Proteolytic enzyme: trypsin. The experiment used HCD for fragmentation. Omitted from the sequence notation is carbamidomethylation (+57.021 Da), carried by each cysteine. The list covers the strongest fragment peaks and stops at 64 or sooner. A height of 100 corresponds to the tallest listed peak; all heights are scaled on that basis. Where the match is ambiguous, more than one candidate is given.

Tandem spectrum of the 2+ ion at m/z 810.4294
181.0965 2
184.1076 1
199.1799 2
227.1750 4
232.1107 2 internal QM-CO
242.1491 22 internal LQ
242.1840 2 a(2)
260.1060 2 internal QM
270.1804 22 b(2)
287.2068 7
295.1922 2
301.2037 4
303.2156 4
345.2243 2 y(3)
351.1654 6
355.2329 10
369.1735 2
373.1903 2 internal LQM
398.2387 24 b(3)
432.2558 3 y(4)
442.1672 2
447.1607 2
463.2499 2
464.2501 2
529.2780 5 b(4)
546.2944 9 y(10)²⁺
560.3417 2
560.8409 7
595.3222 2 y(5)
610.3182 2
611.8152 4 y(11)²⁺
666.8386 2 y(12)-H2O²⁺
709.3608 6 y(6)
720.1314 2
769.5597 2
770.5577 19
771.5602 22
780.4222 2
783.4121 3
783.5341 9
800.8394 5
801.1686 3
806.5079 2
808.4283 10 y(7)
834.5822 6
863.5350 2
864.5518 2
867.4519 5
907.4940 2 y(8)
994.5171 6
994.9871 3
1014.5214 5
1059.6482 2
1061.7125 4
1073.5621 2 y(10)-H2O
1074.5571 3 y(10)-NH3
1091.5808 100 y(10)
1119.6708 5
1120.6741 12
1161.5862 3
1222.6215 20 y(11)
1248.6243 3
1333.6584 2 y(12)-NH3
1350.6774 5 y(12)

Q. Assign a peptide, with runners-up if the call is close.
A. [Carbamyl]-LLQMPSVVNYSGLR, very strong, 99%